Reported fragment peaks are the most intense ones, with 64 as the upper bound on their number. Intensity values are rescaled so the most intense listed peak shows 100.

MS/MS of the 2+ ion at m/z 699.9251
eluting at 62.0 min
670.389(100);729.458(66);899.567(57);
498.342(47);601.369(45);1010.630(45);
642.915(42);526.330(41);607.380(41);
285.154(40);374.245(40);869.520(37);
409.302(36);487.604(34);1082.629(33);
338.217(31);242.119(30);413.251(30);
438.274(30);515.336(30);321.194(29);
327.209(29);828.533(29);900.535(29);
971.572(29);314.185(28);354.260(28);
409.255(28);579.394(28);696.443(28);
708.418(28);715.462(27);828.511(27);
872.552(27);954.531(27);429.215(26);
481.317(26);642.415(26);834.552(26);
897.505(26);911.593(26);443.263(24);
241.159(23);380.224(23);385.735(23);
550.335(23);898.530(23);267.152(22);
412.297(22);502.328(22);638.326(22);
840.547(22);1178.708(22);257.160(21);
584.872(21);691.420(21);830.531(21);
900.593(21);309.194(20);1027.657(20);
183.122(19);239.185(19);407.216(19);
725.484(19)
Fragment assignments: 502.33 (y5), 729.46 (y8 +GGL), 828.53 (y9 +V), 899.57 (y10 +A), 1027.66 (y11 +K), 642.42 (y14^2 +GAK), 670.39 (b7), 897.51 (b10 +GGL), 954.53 (b11 +G), 1082.63 (b12 +K), 1010.63 (y11-NH3), 1178.71 (b13-NH3), 869.52 (a10), 691.42 (p-NH3^2), 257.16 (internal GAK), 285.15 (internal AVGG)
Ranked matches:
  DGAKKAVGGLGKLGK [almost certain]
Mods: none | Calculated monoisotopic mass: 1397.8354 Da | Error: +0.1 ppm | Intensity explained: 31% | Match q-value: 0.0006 | Measured neutral mass: 1397.836 Da | Order not fixed by the main ion series: G2-K4, G8-L10, L13-K15

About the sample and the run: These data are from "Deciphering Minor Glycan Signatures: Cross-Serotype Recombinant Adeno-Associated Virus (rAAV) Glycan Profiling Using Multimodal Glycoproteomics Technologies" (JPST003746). The sample: organism: adeno-associated virus (recombinant vector); strain: AAV serotype 5; material: purified recombinant AAV vector preparation. Protease used: Asp-N. Instrument = timsTOF fleX MALDI-2.